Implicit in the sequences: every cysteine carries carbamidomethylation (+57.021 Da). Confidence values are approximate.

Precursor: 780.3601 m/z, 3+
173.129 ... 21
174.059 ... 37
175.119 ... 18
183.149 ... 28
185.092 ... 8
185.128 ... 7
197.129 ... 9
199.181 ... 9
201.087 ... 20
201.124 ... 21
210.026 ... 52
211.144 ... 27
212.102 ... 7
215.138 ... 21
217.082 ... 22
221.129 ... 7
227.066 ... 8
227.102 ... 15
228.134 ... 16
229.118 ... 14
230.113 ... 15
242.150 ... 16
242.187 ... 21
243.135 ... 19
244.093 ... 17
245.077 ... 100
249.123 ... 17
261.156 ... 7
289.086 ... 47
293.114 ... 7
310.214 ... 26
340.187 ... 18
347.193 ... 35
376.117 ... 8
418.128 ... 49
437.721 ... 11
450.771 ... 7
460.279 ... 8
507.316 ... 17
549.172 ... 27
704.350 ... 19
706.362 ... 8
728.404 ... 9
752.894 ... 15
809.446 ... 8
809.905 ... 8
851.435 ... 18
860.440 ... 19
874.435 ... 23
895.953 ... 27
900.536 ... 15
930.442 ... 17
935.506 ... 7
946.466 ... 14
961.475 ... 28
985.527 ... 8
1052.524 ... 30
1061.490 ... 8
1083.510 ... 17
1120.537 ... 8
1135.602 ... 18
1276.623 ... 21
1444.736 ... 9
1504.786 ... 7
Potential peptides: {"(+42.01)-MDEMATTQISKDELDELKEA": "99%"}
Modified residues: acetylation on the N-terminus
Theoretical neutral mass: 2338.0556 Da
Precursor error: +1.2 ppm
Matched intensity: 34%
Bonds covered: 12 of 19
Protein's organism: Homo sapiens
Neutral mass: 2338.058 Da
Fragment matches:
173.129 ... 21 unassigned
174.059 ... 37 b_1
175.119 ... 18 unassigned
183.149 ... 28 unassigned
185.092 ... 8 unassigned
185.128 ... 7 unassigned
197.129 ... 9 unassigned
199.181 ... 9 unassigned
201.087 ... 20 y_2-H2O
201.124 ... 21 unassigned
210.026 ... 52 unassigned
211.144 ... 27 unassigned
212.102 ... 7 unassigned
215.138 ... 21 unassigned
217.082 ... 22 unassigned
221.129 ... 7 unassigned
227.066 ... 8 unassigned
227.102 ... 15 unassigned
228.134 ... 16 unassigned
229.118 ... 14 unassigned
230.113 ... 15 unassigned
242.150 ... 16 unassigned
242.187 ... 21 unassigned
243.135 ... 19 unassigned
244.093 ... 17 unassigned
245.077 ... 100 unassigned
249.123 ... 17 unassigned
261.156 ... 7 unassigned
289.086 ... 47 b_2
293.114 ... 7 unassigned
310.214 ... 26 unassigned
340.187 ... 18 unassigned
347.193 ... 35 y_3
376.117 ... 8 internal DEM
418.128 ... 49 b_3
437.721 ... 11 unassigned
450.771 ... 7 unassigned
460.279 ... 8 y_4
507.316 ... 17 unassigned
549.172 ... 27 b_4
704.350 ... 19 y_6
706.362 ... 8 unassigned
728.404 ... 9 unassigned
752.894 ... 15 unassigned
809.446 ... 8 unassigned
809.905 ... 8 y_14++
851.435 ... 18 y_15-H2O++
860.440 ... 19 y_15++
874.435 ... 23 unassigned
895.953 ... 27 y_16++
900.536 ... 15 unassigned
930.442 ... 17 unassigned
935.506 ... 7 unassigned
946.466 ... 14 y_8
961.475 ... 28 y_17++
985.527 ... 8 unassigned
1052.524 ... 30 unassigned
1061.490 ... 8 y_9
1083.510 ... 17 y_19++
1120.537 ... 8 unassigned
1135.602 ... 18 unassigned
1276.623 ... 21 y_11
1444.736 ... 9 unassigned
1504.786 ... 7 unassigned

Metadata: organism=Homo sapiens. Sample details: material: lung tissue; clinical group: lung adenocarcinoma tumor; method: nanoLC-MS/MS, Q Exactive Plus, data-dependent, label-free. Ion dissociation was performed by HCD.